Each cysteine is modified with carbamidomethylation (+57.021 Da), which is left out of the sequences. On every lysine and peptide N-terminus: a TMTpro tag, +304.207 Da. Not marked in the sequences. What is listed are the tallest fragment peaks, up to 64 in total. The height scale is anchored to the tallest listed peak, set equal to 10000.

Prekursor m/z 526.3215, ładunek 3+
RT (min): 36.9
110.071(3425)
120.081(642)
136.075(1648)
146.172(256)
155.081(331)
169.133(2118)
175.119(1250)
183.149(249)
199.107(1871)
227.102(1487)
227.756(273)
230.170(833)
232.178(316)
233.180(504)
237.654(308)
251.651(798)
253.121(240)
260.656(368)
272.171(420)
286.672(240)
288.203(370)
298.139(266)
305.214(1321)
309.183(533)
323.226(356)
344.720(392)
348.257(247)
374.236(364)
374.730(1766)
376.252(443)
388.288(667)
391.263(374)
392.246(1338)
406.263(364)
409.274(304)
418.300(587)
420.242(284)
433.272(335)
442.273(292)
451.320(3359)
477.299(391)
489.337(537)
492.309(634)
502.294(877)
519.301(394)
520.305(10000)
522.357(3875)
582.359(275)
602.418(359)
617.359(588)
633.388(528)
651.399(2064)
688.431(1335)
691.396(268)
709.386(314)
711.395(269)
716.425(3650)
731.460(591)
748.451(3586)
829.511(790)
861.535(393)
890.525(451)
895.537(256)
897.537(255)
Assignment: SQPVLPEAK (99%)
Modifications: only the fixed ones
Molecular formula: C59[13C]14H123N13[15N]4O20
Mass error: -3.5 ppm
Intensity explained: 62%
Bonds covered: 8 of 8
Precursor neutral mass: 1575.943 Da
Order not fixed by the main ion series: none
Labelled peaks: internal PE-CO 199.11; internal PE 227.10; internal PEA 298.14; intact tag 305.21; y4²⁺ 374.73; b1 392.25; y1 451.32; a2 492.31; b2-H2O 502.29; b2 520.31; y2 522.36; b3 617.36; y3-H2O 633.39; y3 651.40; a4 688.43; b4 716.43; y4 748.45; b5 829.51; y5 861.54

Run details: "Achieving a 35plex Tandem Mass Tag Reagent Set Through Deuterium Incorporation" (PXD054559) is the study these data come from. In terms of species, the sample is from Homo sapiens. Sample details: material: cells. Digestion enzyme: trypsin. Peptide fragmentation: HCD.